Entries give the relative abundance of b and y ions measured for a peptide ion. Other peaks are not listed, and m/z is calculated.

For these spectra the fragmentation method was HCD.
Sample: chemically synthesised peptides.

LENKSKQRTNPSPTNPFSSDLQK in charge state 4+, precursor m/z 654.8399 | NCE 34
147.113 26 y1
243.134 10 b2
243.140 10 b4++
275.171 10 y2
357.177 4 b3
388.255 14 y3
432.905 6 b11+++
461.237 37 y8++
461.916 9 b12+++
485.272 4 b4
494.267 3 b13+++
503.282 5 y4
572.304 6 b5
590.314 16 y5
598.315 4 b16+++
600.328 21 b10++
648.855 5 b11++
677.346 77 y6
692.371 55 b12++
740.897 4 b13++
791.421 22 b14++
824.415 33 y7
848.442 100 b15++
921.468 36 y8
1199.649 5 b10

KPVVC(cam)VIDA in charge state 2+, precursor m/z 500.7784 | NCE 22
205.082 81 y2
226.155 2 b2
292.665 3 b5++
318.166 10 y3
325.223 5 b3
342.199 12 b6++
398.741 15 b7++
417.234 1 y4
424.292 16 b4
456.255 44 b8++
577.265 6 y5
584.323 12 b5
676.333 1 y6
683.391 67 b6
796.475 100 b7
911.502 18 b8

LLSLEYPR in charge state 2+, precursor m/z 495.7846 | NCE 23
175.119 1 y1
227.175 37 b2
272.172 3 y2
314.207 7 b3
339.184 1 y5++
382.701 5 y6++
427.292 1 b4
435.235 9 y3
439.243 5 y7++
556.334 1 b5
564.278 16 y4
677.362 10 y5
719.397 1 b6
764.394 100 y6
877.478 7 y7

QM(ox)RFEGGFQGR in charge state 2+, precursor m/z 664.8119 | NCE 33
175.119 42 y1
232.140 16 y2
360.199 8 y3
507.267 5 y4
527.265 20 y9++
564.289 17 y5
621.310 100 y6
750.353 46 y7
897.421 69 y8

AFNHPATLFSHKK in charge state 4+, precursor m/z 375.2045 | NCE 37
147.113 37 y1
219.113 9 b2
275.208 77 y2
412.267 58 y3
499.299 100 y4
500.256 25 b9++
567.267 13 b5
646.367 73 y5
759.451 11 y6
860.499 14 y7
931.536 12 y8

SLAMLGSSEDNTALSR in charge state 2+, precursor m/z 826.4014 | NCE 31
201.123 26 b2
272.160 51 b3
403.201 11 b4
661.363 12 y6
776.390 13 y7
992.464 13 y9
1079.496 20 y10
1136.518 100 y11
1249.602 34 y12

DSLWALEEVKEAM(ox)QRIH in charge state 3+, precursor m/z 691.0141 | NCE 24
156.077 15 y1
203.066 9 b2
269.161 1 y2
316.150 13 b3
425.262 1 y3
502.230 10 b4
514.769 2 y8++
553.320 2 y4
564.303 4 y9++
573.267 8 b5
586.303 14 b10++
628.824 7 y10++
686.343 5 b12++
686.351 5 b6
693.346 30 y11++
700.356 2 y5
749.888 48 y12++
785.406 100 y13++
878.446 83 y14++
900.436 2 y7
934.988 10 y15++
958.483 5 b16++

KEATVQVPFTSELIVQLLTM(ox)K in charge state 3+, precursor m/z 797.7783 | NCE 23
147.113 8 y1
294.148 9 y2
329.182 2 b3
395.196 100 y3
424.749 5 y7++
427.243 3 b8++
481.291 4 y8++
508.280 33 y4
529.298 6 b5
537.833 6 y9++
551.301 6 b10++
621.364 15 y5
659.338 27 b12++
715.880 43 b13++
749.423 36 y6
756.425 37 b7
772.422 38 b14++
818.455 14 y14++
821.956 18 b15++
848.491 42 y7
885.985 18 b16++
942.527 41 b17++
961.575 23 y8
999.070 21 b18++
1074.659 8 y9
1101.594 4 b10
1203.702 3 y10
1290.734 4 y11
1317.668 7 b12
1430.753 4 b13

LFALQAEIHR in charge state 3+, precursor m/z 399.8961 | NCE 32
175.119 43 y1
213.135 3 y3++
261.160 20 b2
312.178 31 y2
332.197 14 b3
377.204 7 y6++
425.262 31 y3
433.746 10 y7++
469.264 7 y8++
554.305 36 y4
625.342 100 y5
753.400 72 y6
866.484 17 y7
937.521 6 y8